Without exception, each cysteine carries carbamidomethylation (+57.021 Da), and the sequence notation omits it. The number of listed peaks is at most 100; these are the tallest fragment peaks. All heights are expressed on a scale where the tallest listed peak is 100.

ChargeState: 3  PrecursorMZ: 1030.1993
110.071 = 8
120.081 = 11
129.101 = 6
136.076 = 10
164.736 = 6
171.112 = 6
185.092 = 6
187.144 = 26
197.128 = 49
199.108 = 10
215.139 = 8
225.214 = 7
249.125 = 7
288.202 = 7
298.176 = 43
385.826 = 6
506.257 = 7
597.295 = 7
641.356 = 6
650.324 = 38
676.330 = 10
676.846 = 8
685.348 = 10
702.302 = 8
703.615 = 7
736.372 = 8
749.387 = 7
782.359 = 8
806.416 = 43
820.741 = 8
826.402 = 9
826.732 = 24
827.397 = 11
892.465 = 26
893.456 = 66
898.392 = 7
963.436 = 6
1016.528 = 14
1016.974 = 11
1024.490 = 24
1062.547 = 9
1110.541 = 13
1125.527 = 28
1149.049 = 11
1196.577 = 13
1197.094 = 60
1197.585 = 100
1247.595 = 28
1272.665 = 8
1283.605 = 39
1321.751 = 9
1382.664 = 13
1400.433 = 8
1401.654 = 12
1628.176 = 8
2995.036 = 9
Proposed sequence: [Acetyl]-TLKLPTPTYGDLNHLVSATMSGVTTCLR
Estimated confidence: uncertain, 55%
Could also be: TLK[Acetyl]LPTPTYGDLNHLVSATMSGVTTCLR (outside chance, 35%)
Localization is not certain.
Measured neutral mass: 3087.576 Da
Fragment matches (best match): imm(H) (110.071), imm(Y) (136.076), internal-PT-CO (171.112), internal-PT (199.108), y2 (288.202), y5 (650.324), y6 (749.387), y7 (806.416), y8 (893.456), y9 (1024.490), y10 (1125.527), y11 (1196.577), y22++ (1197.094), y23++ (1247.595), y12 (1283.605), y13 (1382.664)

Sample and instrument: Species: Homo sapiens. Digestion was done with trypsin. Fragmented by HCD.